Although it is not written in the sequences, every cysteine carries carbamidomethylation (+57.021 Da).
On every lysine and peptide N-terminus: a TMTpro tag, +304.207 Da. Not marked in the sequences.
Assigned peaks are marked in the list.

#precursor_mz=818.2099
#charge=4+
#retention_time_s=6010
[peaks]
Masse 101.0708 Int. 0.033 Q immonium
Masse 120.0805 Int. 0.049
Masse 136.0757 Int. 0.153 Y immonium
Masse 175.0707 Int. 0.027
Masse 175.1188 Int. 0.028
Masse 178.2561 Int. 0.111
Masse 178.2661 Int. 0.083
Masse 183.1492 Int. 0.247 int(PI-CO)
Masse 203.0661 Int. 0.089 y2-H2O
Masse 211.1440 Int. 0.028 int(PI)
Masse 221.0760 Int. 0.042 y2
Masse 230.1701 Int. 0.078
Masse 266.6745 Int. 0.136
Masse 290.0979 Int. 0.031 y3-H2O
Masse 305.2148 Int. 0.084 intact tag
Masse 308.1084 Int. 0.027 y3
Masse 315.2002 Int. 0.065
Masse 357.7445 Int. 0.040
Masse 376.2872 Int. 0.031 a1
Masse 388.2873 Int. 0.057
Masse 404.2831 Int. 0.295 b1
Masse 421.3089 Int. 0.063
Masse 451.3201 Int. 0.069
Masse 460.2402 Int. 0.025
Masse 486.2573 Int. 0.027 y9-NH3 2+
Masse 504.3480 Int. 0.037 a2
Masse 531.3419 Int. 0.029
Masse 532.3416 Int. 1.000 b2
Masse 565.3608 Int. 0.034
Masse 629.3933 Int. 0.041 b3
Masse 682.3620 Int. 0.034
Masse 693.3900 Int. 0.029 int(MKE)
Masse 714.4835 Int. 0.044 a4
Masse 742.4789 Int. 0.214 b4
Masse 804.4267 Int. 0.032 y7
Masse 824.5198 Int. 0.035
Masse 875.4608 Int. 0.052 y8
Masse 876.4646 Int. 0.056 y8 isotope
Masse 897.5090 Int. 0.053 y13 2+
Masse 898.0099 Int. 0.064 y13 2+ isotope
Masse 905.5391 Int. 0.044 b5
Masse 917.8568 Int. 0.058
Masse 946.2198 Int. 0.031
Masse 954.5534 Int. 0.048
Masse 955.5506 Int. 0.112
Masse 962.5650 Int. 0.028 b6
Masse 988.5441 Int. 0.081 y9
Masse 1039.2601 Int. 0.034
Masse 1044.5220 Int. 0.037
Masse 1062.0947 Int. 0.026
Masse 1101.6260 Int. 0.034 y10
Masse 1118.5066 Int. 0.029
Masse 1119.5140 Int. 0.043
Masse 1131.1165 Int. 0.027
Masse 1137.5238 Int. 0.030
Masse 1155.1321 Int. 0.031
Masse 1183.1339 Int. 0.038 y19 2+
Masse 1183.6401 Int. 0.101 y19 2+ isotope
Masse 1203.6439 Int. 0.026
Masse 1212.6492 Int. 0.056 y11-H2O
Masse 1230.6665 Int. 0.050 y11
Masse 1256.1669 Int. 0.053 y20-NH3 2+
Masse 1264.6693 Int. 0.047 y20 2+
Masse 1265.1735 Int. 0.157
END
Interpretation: VQPIYGGTNEIMKELIARQIVSDS
Reliability: 0.99
Molecular formula: C132[13C]14H243N33[15N]4O44S | Mass error: +3.6 ppm | Intensity explained: 66% | Backbone bonds with an ion: 14 of 23 | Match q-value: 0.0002 | Protein: Long-chain specific acyl-CoA dehydrogenase, mitochondrial (Acadl, P51174) | Species: Mus musculus | Stretches of unproven order: G7-I11, M12-K13, R18-V21, D23-S24

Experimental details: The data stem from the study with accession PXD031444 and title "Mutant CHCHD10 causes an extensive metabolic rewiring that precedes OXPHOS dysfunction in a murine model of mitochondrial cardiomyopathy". The sample under study is from Mus musculus. Sample details: material: heart. Proteins were subjected to digestion with trypsin. Acquired on Orbitrap Fusion Lumos with HCD.